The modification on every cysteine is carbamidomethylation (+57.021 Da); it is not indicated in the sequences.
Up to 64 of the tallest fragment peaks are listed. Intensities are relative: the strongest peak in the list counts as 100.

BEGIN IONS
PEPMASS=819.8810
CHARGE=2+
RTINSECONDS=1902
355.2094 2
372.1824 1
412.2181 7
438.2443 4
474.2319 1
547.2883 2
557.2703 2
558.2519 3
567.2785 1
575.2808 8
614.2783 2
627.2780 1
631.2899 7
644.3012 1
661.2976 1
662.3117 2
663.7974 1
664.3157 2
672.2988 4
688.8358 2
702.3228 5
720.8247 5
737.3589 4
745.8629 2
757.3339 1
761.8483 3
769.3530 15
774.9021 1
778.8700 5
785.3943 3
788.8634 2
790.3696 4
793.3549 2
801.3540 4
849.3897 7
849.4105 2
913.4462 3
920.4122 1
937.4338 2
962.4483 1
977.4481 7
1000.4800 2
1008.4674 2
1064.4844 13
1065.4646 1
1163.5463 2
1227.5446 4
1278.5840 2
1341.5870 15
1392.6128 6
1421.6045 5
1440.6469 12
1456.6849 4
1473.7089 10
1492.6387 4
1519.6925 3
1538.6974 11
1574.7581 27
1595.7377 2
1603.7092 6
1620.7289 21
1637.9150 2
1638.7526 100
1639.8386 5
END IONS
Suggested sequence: TPVNYSQFAEM[+15.9949]HAK
ID confidence: 99%
Competing matches: n/a
Modifications: oxidation on M11
Calculated mass: 1637.7508 Da
Precursor error: -2.0 ppm
Explained intensity: 69%
Measured neutral mass: 1637.747 Da
Order not shown by the fragments: E10-M11
Annotation:
- 355.2094: y3
- 412.2181: b4
- 438.2443: y4-CH4SO
- 474.2319: int(PVNY)
- 547.2883: a5
- 557.2703: b5-H2O
- 558.2519: b5-NH3
- 575.2808: b5
- 614.2783: y10^2
- 631.2899: y5
- 644.3012: b6-H2O
- 662.3117: b6
- 688.8358: y12-CH4SO^2
- 702.3228: y6
- 720.8247: y12^2
- 737.3589: y13-CH4SO^2
- 769.3530: y13^2
- 785.3943: y7-CH4SO
- 790.3696: b7
- 849.3897: y7
- 913.4462: y8-CH4SO
- 920.4122: b8-NH3
- 937.4338: b8
- 977.4481: y8
- 1000.4800: y9-CH4SO
- 1008.4674: b9
- 1064.4844: y9
- 1163.5463: y10-CH4SO
- 1227.5446: y10
- 1341.5870: y11
- 1421.6045: b12
- 1440.6469: y12
- 1473.7089: y13-CH4SO
- 1492.6387: b13
- 1519.6925: y13-H2O
- 1638.7526: precursor

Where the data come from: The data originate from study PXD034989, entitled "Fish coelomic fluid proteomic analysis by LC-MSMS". Enzyme: trypsin. Source instrument: timsTOF Pro.